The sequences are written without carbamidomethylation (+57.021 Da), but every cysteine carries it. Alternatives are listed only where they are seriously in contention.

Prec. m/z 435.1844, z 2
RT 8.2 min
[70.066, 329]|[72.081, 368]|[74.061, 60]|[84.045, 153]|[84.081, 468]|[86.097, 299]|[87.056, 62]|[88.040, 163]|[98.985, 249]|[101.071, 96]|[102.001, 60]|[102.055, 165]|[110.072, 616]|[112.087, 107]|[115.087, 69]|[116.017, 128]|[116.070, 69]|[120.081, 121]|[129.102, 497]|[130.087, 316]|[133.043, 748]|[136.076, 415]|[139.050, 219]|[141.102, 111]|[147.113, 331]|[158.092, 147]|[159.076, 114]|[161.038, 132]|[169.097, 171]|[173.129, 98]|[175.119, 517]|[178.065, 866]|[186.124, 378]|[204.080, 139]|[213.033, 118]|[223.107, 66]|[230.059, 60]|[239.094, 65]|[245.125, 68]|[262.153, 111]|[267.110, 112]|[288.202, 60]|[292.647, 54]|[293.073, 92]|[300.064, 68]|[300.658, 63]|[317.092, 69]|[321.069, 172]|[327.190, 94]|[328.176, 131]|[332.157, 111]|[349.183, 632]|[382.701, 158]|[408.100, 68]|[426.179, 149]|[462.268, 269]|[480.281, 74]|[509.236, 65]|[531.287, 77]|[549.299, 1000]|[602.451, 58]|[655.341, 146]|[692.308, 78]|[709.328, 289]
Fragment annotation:
86.097,L/I immonium
112.087,R-NH3 immonium
133.043,C(cam) immonium
158.092,y1-NH3
175.119,y1
230.059,b2-H2O
245.125,y2-NH3
262.153,y2
332.157,y3-NH3
349.183,y3
408.100,b3
426.179,prec-H2O++
462.268,y4
Candidates, best first:
#1 SCCLSSR, probability 90%
Share of listed intensity explained: 25% | Bond coverage: 4 of 6 | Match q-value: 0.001 | Observed mass: 868.354 Da | Order not shown by the fragments: S1-C3

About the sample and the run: Proteolytic enzyme: trypsin. Tandem mass spectra were obtained by HCD.